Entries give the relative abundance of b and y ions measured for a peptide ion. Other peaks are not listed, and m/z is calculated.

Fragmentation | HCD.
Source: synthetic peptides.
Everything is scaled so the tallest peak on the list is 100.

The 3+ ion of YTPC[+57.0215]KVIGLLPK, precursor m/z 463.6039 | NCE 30
Mz = 147.113 intensity = 10 label = y1 / Mz = 244.166 intensity = 92 label = y2 / Mz = 265.118 intensity = 31 label = b2 / Mz = 357.250 intensity = 10 label = y3 / Mz = 470.334 intensity = 1 label = y4 / Mz = 514.320 intensity = 23 label = y9²⁺ /
Mz = 527.355 intensity = 25 label = y5 / Mz = 562.847 intensity = 100 label = y10²⁺ / Mz = 573.323 intensity = 2 label = b10²⁺ / Mz = 613.370 intensity = 9 label = y11²⁺ / Mz = 640.439 intensity = 21 label = y6 / Mz = 739.508 intensity = 18 label = y7 /
Mz = 749.365 intensity = 3 label = b6 / Mz = 867.603 intensity = 23 label = y8 / Mz = 1027.633 intensity = 8 label = y9

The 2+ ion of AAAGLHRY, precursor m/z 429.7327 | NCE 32
Mz = 136.074 intensity = 5 label = imm Y / Mz = 143.081 intensity = 68 label = b2 / Mz = 214.119 intensity = 8 label = b3 / Mz = 271.140 intensity = 4 label = b4 / Mz = 294.666 intensity = 10 label = y4²⁺ / Mz = 323.177 intensity = 41 label = y5²⁺ /
Mz = 338.182 intensity = 19 label = y2 / Mz = 339.196 intensity = 2 label = b7²⁺ / Mz = 358.696 intensity = 51 label = y6²⁺ / Mz = 394.214 intensity = 14 label = y7²⁺ / Mz = 475.241 intensity = 67 label = y3 / Mz = 588.325 intensity = 18 label = y4 /
Mz = 645.347 intensity = 78 label = y5 / Mz = 716.384 intensity = 100 label = y6 / Mz = 787.421 intensity = 14 label = y7

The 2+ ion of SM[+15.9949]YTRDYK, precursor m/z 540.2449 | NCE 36
Mz = 147.113 intensity = 49 label = y1 / Mz = 235.075 intensity = 20 label = b2 / Mz = 310.176 intensity = 92 label = y2 / Mz = 423.211 intensity = 7 label = y6²⁺ / Mz = 425.203 intensity = 5 label = y3 / Mz = 496.729 intensity = 4 label = y7²⁺ /
Mz = 581.304 intensity = 9 label = y4 / Mz = 655.287 intensity = 1 label = b5 / Mz = 682.352 intensity = 36 label = y5 / Mz = 770.314 intensity = 37 label = b6 / Mz = 845.415 intensity = 100 label = y6 / Mz = 933.377 intensity = 1 label = b7

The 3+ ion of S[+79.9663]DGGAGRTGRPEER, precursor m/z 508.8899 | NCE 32
Mz = 175.119 intensity = 64 label = y1 / Mz = 265.632 intensity = 18 label = y4²⁺ / Mz = 304.162 intensity = 100 label = y2 / Mz = 372.193 intensity = 18 label = y6²⁺ / Mz = 422.717 intensity = 27 label = y7²⁺ / Mz = 530.257 intensity = 100 label = y4 /
Mz = 621.819 intensity = 18 label = y12²⁺

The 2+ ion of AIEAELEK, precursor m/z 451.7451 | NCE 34
Mz = 147.113 intensity = 22 label = y1 / Mz = 185.128 intensity = 28 label = b2 / Mz = 276.155 intensity = 25 label = y2 / Mz = 314.171 intensity = 9 label = b3 / Mz = 389.239 intensity = 28 label = y3 / Mz = 416.227 intensity = 2 label = y7²⁺ /
Mz = 518.282 intensity = 13 label = y4 / Mz = 589.319 intensity = 36 label = y5 / Mz = 718.362 intensity = 100 label = y6 / Mz = 831.446 intensity = 6 label = y7

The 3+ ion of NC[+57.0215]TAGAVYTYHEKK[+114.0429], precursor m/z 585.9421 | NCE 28
Mz = 261.156 intensity = 8 label = y1 / Mz = 275.081 intensity = 43 label = b2 / Mz = 376.129 intensity = 5 label = b3 / Mz = 389.251 intensity = 12 label = y2 / Mz = 460.235 intensity = 9 label = y6²⁺ / Mz = 518.293 intensity = 12 label = y3 /
Mz = 541.767 intensity = 18 label = y7²⁺ / Mz = 591.301 intensity = 21 label = y8²⁺ / Mz = 626.820 intensity = 28 label = y9²⁺ / Mz = 655.330 intensity = 99 label = y10²⁺ / Mz = 690.849 intensity = 93 label = y11²⁺ / Mz = 741.373 intensity = 100 label = y12²⁺ /
Mz = 818.416 intensity = 17 label = y5 / Mz = 821.388 intensity = 7 label = y13²⁺ / Mz = 919.463 intensity = 26 label = y6 / Mz = 1082.526 intensity = 38 label = y7 / Mz = 1181.595 intensity = 11 label = y8

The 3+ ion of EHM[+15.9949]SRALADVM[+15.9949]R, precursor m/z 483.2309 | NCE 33
Mz = 175.119 intensity = 30 label = y1 / Mz = 267.109 intensity = 67 label = b2 / Mz = 304.147 intensity = 9 label = y5²⁺ / Mz = 322.154 intensity = 9 label = y2 / Mz = 329.142 intensity = 3 label = b5²⁺ / Mz = 364.661 intensity = 6 label = b6²⁺ /
Mz = 414.144 intensity = 3 label = b3 / Mz = 421.223 intensity = 48 label = y3 / Mz = 456.721 intensity = 6 label = b8²⁺ / Mz = 474.258 intensity = 21 label = y8²⁺ / Mz = 514.235 intensity = 6 label = b9²⁺ / Mz = 517.774 intensity = 100 label = y9²⁺ /
Mz = 536.250 intensity = 39 label = y4 / Mz = 591.292 intensity = 94 label = y10²⁺ / Mz = 607.287 intensity = 55 label = y5 / Mz = 659.821 intensity = 6 label = y11²⁺ / Mz = 720.371 intensity = 9 label = y6 / Mz = 791.408 intensity = 9 label = y7

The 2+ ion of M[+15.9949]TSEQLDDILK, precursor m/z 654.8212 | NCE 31
Mz = 147.113 intensity = 100 label = y1 / Mz = 249.090 intensity = 75 label = b2 / Mz = 260.197 intensity = 50 label = y2 / Mz = 336.122 intensity = 9 label = b3 / Mz = 373.281 intensity = 18 label = y3 / Mz = 488.308 intensity = 18 label = y4 /
Mz = 603.335 intensity = 43 label = y5 / Mz = 716.419 intensity = 45 label = y6 / Mz = 844.477 intensity = 42 label = y7 / Mz = 973.520 intensity = 32 label = y8 / Mz = 1060.552 intensity = 65 label = y9 / Mz = 1161.600 intensity = 18 label = y10

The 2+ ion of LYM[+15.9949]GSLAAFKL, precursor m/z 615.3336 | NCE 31
Mz = 132.102 intensity = 13 label = y1 / Mz = 260.197 intensity = 60 label = y2 / Mz = 277.155 intensity = 54 label = b2 / Mz = 407.265 intensity = 27 label = y3 / Mz = 424.190 intensity = 25 label = b3 / Mz = 477.260 intensity = 19 label = y9²⁺ /
Mz = 478.302 intensity = 23 label = y4 / Mz = 481.212 intensity = 3 label = b4 / Mz = 549.340 intensity = 27 label = y5 / Mz = 549.786 intensity = 7 label = b10²⁺ / Mz = 558.792 intensity = 44 label = y10²⁺ / Mz = 568.244 intensity = 3 label = b5 /
Mz = 662.424 intensity = 14 label = y6 / Mz = 681.328 intensity = 3 label = b6 / Mz = 749.456 intensity = 11 label = y7 / Mz = 752.365 intensity = 6 label = b7 / Mz = 806.477 intensity = 92 label = y8 / Mz = 823.402 intensity = 9 label = b8 /
Mz = 953.512 intensity = 100 label = y9 / Mz = 970.470 intensity = 3 label = b9 / Mz = 1116.576 intensity = 15 label = y10